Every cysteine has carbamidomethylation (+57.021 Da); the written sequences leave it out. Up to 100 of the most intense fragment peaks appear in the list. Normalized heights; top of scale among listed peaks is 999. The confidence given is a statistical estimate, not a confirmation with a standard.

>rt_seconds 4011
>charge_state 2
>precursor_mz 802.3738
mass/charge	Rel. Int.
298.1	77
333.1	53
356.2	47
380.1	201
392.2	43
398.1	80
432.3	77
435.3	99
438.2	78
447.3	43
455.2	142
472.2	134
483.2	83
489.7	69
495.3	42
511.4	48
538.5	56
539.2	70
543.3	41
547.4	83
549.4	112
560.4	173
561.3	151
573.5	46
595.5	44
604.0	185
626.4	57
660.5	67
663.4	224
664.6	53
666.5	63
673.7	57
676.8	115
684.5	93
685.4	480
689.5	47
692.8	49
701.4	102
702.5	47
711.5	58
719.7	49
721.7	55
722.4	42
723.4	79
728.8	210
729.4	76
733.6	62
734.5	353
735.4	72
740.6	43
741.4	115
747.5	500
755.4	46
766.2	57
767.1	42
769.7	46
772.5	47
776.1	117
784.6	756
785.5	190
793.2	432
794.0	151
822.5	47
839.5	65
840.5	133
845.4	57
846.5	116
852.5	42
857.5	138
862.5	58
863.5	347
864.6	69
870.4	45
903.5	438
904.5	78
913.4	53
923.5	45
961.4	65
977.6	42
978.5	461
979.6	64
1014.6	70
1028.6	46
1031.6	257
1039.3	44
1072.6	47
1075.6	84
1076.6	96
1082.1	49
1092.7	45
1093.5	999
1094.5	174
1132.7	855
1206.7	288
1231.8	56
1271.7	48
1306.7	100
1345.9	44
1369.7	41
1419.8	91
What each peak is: 298.1 y(2) +LR[+10.0083], 435.3 y(3) +H, 549.4 y(4) +N, 663.4 y(5) +N, 734.5 y(6) +A, 863.5 y(7) +E, 432.3 y(7) 2+, 978.5 y(8) +D, 1093.5 y(9) +D, 547.4 y(9) 2+, 1206.7 y(10) +I, 604.0 y(10) 2+, 1369.7 y(11) +Y, 685.4 y(11) 2+, 398.1 b(3) +FSY, 511.4 b(4) +I, 626.4 b(5) +D, 741.4 b(6) +D, 870.4 b(7) +E, 1306.7 b(11), 1419.8 b(12) +L, 845.4 y(7)-H2O, 846.5 y(7)-NH3, 1075.6 y(9)-H2O, 1076.6 y(9)-NH3, 380.1 b(3)-H2O, 723.4 b(6)-H2O, 852.5 b(7)-H2O, 923.5 b(8)-H2O, 483.2 a(4), 913.4 a(8), 793.2 parent-H2O 2+, 664.6 y(5) isotope, 735.4 y(6) isotope, 864.6 y(7) isotope, 979.6 y(8) isotope, 1094.5 y(9) isotope
Possible sequences:
1) FSYIDDEANNHLR[+10.0083] (prob. 0.99)
Mods: a heavy SILAC label on R13 | Error: +1.8 ppm | Intensity explained: 46% | Cleavages seen: 11 of 12 | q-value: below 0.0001 | Source protein: Oligopeptide ABC transporter, ATP-binding protein (oppF, A0A0H3KBU5) | Position in protein: 271-283 | Taxon: Staphylococcus aureus | Order not shown by the fragments: F1-S2

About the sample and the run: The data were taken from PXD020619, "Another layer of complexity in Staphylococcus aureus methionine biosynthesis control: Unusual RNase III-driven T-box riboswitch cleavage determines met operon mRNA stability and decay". Species sampled: Staphylococcus aureus subsp. aureus str. Newman. Digestion of the proteins employed trypsin. These are CID spectra. Fragment masses are of low resolution, good to about 0.5 m/z.